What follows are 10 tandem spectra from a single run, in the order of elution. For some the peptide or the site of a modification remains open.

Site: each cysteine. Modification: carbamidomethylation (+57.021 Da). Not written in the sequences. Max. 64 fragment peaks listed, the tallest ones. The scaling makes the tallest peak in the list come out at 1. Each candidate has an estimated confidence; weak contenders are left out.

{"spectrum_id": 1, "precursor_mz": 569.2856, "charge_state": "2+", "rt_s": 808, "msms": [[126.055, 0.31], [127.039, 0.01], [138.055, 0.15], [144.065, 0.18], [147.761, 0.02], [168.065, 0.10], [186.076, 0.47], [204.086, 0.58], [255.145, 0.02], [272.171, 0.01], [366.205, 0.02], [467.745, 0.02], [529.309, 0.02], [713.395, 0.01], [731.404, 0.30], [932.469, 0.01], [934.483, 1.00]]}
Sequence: unidentified
Measured neutral mass: 1136.557 Da

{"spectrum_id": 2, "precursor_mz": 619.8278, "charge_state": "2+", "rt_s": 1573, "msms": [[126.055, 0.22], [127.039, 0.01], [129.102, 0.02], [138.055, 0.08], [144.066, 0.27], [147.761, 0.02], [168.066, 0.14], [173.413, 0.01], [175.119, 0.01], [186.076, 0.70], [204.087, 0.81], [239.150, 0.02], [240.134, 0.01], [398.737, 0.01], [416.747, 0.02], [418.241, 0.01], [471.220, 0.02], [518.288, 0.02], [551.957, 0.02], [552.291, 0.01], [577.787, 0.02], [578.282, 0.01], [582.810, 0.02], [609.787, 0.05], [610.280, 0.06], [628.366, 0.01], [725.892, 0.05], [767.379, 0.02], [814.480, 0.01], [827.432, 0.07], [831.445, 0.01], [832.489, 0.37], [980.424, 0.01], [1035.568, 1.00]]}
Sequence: no confident match
Measured neutral mass: 1237.641 Da

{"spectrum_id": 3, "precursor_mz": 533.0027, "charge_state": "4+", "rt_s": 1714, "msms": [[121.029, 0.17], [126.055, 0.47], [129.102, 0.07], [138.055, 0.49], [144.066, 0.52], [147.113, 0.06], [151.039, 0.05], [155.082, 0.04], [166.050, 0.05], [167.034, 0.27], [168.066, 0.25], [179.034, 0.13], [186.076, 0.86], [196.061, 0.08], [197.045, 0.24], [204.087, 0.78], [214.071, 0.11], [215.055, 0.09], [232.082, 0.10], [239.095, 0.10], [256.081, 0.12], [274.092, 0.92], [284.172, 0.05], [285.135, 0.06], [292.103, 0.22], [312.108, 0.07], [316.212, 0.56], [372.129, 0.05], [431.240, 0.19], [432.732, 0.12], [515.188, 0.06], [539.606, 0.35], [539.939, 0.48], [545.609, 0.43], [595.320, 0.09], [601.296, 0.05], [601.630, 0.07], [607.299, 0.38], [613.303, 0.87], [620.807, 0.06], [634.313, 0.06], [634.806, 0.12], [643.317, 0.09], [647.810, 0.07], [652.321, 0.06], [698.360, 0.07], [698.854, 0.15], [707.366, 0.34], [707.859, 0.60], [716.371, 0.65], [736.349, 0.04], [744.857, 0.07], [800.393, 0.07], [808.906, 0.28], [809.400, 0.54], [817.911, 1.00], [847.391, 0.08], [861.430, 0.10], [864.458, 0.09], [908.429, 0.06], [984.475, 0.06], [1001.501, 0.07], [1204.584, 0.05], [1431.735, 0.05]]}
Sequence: no confident match
Measured neutral mass: 2127.982 Da

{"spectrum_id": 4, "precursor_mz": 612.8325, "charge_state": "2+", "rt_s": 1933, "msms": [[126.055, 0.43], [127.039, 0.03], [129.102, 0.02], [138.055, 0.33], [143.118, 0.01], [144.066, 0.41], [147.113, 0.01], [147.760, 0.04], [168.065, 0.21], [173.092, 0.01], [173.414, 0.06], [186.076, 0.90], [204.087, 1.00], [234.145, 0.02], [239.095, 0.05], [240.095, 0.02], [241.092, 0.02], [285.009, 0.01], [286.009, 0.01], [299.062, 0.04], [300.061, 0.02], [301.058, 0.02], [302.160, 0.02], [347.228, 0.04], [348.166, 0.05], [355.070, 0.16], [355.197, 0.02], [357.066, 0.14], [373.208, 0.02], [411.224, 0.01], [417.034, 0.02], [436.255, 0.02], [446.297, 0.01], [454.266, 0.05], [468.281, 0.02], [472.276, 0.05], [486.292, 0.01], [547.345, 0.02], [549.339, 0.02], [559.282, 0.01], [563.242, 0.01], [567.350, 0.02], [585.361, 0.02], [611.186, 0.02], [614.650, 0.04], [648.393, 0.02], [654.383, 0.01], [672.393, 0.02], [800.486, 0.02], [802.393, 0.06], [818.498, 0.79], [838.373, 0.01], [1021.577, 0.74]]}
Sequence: VATTVISK plus O-linked sugar of composition HexNAc2 (+406.159 Da), site not determined - 0.90
Measured neutral mass: 1223.650 Da
Peak assignments:
ox HexNAc 204.087
ox HexNAc-H2O 186.076
Y0 818.498
Y1 1021.577
ox HexNAc fragment 144.066
ox HexNAc fragment 138.055
ox HexNAc-2H2O 168.065
b5-H2O 454.266
b5 472.276
y3 347.228
b4 373.208
b6-H2O 567.350
b6 585.361
y1-H2O 129.102
b4-H2O 355.197
y6 648.393
y5 547.345
b7 672.393
y2 234.145
y4 446.297
b7-H2O 654.383
y1 147.113
a2 143.118
AT internal 173.092

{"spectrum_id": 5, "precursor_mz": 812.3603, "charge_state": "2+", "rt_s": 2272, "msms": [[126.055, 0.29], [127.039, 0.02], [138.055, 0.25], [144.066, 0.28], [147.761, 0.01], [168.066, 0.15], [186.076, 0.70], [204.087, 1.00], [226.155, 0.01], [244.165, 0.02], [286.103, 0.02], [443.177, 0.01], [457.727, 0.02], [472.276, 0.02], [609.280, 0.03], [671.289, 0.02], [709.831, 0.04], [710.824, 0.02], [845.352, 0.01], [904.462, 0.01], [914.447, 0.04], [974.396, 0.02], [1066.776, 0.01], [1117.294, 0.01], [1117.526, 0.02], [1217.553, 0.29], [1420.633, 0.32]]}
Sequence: SSEPTEDVEPK, carrying O-linked sugar of composition HexNAc2 (+406.159 Da) at an undetermined site - 0.90
Measured neutral mass: 1622.706 Da
Peak assignments:
ox HexNAc 204.087
ox HexNAc-H2O 186.076
Y1 1420.633
Y0 1217.553
ox HexNAc fragment 144.066
ox HexNAc fragment 138.055
ox HexNAc-2H2O 168.066
y8 914.447
Y0^2+ 609.280
b9 974.396
y8^2+ 457.727
Y1^2+ 710.824
y2 244.165
y4 472.276
PTEDVE internal 671.289
b3-H2O 286.103
PTED internal 443.177
y2-H2O 226.155
b8 845.352

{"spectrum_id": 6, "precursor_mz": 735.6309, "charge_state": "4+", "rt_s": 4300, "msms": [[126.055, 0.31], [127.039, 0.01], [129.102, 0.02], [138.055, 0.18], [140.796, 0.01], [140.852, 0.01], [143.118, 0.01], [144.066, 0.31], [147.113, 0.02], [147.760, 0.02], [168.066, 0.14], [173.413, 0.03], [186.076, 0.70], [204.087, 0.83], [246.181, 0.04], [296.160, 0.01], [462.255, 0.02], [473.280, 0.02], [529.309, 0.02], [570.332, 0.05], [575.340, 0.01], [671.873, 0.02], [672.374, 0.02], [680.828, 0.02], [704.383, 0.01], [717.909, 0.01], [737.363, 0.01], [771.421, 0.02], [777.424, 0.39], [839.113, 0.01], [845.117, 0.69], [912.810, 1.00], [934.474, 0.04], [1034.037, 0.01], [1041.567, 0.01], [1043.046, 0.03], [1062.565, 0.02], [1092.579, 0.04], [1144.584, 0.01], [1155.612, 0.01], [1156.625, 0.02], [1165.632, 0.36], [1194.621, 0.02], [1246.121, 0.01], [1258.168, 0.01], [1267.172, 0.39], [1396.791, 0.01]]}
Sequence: GLTTRPGSGLTNIKTEEISEVK with O-linked sugar of composition HexNAc3 (+609.238 Da); the site is not settled - 0.90
Measured neutral mass: 2938.494 Da
Peak assignments:
ox HexNAc 204.087
ox HexNAc-H2O 186.076
Y1^3+ 845.117
Y0^3+ 777.424
Y1^2+ 1267.172
Y0^2+ 1165.632
ox HexNAc fragment 144.066
ox HexNAc fragment 138.055
ox HexNAc-2H2O 168.066
y2 246.181
y8 934.474
b21^2+ 1092.579
b20^2+ 1043.046
y9 1062.565
y1-H2O 129.102
y1 147.113
b5 529.309
y4 462.255
b20-H2O^2+ 1034.037
a2 143.118
y5 575.340
b12 1155.612
y6 704.383
b11 1041.567
b14 1396.791

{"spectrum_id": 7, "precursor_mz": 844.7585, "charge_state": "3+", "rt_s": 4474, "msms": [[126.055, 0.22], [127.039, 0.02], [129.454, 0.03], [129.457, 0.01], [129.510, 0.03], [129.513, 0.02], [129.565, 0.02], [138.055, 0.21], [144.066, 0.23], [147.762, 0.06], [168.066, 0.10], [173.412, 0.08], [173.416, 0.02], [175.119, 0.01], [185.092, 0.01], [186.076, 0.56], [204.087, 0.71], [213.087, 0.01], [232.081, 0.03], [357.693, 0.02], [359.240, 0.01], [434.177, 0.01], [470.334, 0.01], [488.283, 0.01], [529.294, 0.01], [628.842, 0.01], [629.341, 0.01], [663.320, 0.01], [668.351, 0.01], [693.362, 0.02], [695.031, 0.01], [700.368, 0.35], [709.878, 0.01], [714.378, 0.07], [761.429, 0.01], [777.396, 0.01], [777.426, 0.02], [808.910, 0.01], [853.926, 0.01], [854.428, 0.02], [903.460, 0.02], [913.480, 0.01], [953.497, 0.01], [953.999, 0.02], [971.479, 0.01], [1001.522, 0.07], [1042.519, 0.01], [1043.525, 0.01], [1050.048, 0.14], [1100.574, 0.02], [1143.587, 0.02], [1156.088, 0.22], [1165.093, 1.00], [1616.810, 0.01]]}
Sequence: ET[Glycan:O-HexNAc1]PPVVRPAGPGEAQEPEELAR - 0.90
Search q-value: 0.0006
Protein: Cadherin EGF LAG seven-pass G-type receptor 2 (CELSR2, Q9HCU4)
Taxon: Homo sapiens
Measured neutral mass: 2531.254 Da
Peak assignments:
Y0^2+ 1165.093
ox HexNAc 204.087
ox HexNAc-H2O 186.076
y20^3+ 700.368
ox HexNAc fragment 144.066
ox HexNAc fragment 138.055
y20^2+ 1050.048
ox HexNAc-2H2O 168.066
y19^2+ 1001.522
y6 714.378
y6^2+ 357.693
y21^2+ 1100.574
y16^2+ isotope 854.428
y17^2+ 903.460
y16^2+ 853.926
b7-H2O 761.429
y3 359.240
y8 971.479
y9 isotope 1043.525
y1 175.119
y9 1042.519
b2-H2O 213.087
y4 488.283
y12^2+ 663.320

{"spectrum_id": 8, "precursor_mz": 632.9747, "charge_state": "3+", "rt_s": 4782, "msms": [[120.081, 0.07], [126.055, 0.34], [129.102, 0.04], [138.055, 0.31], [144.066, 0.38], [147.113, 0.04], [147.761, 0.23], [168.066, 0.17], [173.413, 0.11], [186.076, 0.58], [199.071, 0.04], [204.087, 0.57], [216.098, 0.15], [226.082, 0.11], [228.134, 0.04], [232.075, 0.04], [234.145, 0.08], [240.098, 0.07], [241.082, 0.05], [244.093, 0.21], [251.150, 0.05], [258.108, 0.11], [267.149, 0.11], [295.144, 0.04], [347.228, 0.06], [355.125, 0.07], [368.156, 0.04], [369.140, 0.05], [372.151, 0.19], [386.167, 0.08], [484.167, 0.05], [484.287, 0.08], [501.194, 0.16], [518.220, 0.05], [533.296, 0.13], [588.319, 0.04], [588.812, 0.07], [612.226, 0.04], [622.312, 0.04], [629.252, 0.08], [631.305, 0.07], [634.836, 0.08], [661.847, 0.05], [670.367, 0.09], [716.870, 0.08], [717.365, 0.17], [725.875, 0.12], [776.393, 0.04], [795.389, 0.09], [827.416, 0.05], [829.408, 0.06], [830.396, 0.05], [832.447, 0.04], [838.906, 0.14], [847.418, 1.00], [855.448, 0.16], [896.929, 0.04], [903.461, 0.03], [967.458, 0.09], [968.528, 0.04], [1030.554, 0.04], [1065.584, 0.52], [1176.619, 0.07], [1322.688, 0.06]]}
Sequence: NEQEQPLGQWHLS[Glycan:O-HexNAc1]K - 0.90
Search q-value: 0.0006
Protein: Sulfhydryl oxidase 1 (QSOX1, O00391)
Taxon: Homo sapiens
Measured neutral mass: 1895.902 Da
Peak assignments:
Y0^2+ 847.418
ox HexNAc-H2O 186.076
ox HexNAc 204.087
y9 1065.584
ox HexNAc fragment 144.066
ox HexNAc fragment 138.055
b2 244.093
b3 372.151
y12-NH3^2+ 717.365
ox HexNAc-2H2O 168.066
y7 855.448
b4 501.194
a2 216.098
y9^2+ 533.296
y12^2+ 725.875
b2-H2O 226.082
EQ internal 258.108
y5 670.367
y4 484.287
y12-H2O^2+ 716.870
y2 234.145
QEQ internal 386.167
b5 629.252
EQ-H2O internal 240.098
y10-NH3 1176.619
y10-NH3^2+ 588.812
b3-NH3 355.125
y11 1322.688
y3 347.228
y11^2+ 661.847
HL internal 251.150
b4-NH3 484.167
b5-NH3 612.226
y1 147.113
QEQ-H2O internal 368.156
y8 968.528
y1-H2O 129.102
y10-H2O^2+ 588.319

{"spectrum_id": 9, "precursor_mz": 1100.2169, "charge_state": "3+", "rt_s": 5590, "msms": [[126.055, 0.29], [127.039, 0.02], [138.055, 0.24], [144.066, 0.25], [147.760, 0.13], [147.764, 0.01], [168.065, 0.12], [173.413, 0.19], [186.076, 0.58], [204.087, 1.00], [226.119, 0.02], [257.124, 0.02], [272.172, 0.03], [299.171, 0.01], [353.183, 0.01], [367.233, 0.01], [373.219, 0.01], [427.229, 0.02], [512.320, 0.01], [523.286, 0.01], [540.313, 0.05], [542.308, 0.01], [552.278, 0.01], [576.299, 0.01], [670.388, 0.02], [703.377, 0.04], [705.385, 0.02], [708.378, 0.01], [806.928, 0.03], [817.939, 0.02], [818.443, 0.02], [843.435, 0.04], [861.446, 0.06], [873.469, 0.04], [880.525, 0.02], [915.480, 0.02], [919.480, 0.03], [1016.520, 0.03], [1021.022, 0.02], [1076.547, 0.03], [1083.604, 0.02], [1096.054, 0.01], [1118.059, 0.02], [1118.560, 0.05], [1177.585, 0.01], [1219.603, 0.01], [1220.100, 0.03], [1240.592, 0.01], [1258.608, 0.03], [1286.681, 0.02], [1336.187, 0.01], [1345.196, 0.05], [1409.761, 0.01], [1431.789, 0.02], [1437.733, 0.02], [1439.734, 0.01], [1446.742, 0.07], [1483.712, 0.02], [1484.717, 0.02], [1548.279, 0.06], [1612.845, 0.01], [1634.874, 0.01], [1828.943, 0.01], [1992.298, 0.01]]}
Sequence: GIQQLYGTPDGQPQPTQPLPTVTPR with O-linked sugar of composition HexNAc3 (+609.238 Da); the site is not settled - 0.90
Measured neutral mass: 3297.629 Da
Peak assignments:
ox HexNAc 204.087
ox HexNAc-H2O 186.076
ox HexNAc fragment 144.066
ox HexNAc fragment 138.055
ox HexNAc-2H2O 168.065
Y1^2+ 1446.742
b8 861.446
Y0^2+ 1345.196
b5 540.313
b8-H2O 843.435
b6 703.377
y2 272.172
b12 1258.608
QQ internal 257.124
b4 427.229
QP internal 226.119
b14 isotope 1484.717
y6 670.388
y13 1431.789
b14 1483.712
y8 880.525
b5-NH3 523.286
b3 299.171
b12-H2O 1240.592
y3 373.219
PQPTQ internal 552.278
y17 1828.943
a5 512.320

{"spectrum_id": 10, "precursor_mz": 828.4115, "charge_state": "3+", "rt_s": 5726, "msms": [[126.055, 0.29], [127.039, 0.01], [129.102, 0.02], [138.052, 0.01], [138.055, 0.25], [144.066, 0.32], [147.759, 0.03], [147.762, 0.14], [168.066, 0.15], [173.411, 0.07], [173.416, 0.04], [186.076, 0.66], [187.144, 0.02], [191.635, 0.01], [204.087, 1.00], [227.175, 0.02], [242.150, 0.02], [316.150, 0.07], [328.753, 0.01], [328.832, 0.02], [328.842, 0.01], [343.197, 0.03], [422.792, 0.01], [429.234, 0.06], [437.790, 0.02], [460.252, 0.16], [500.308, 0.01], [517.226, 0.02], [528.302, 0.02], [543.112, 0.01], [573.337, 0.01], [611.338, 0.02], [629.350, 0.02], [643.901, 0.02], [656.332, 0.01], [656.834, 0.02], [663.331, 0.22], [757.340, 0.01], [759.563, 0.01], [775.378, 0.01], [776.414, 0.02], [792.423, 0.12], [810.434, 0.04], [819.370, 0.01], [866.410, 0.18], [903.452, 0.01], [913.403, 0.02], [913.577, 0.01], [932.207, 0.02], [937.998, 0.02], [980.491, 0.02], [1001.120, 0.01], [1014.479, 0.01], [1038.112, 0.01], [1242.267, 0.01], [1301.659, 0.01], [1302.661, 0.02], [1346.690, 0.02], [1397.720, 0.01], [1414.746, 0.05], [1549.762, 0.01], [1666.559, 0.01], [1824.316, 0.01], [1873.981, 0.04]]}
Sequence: no confident match
Measured neutral mass: 2482.213 Da

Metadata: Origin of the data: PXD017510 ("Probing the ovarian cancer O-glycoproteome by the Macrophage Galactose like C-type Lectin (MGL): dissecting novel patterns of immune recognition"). Sample origin: Homo sapiens. Conditions of this sample: strain: SKOV-3; material: total cell lysate; genotype: COSMC knockout (SimpleCell); medium: McCoy's 5a with 10% fetal calf serum; health: ovarian cancer; extract: VVA lectin weak affinity chromatography Tn-glycopeptide enrichment. The digestion used trypsin. Instrument: Orbitrap Fusion (fragmentation by HCD).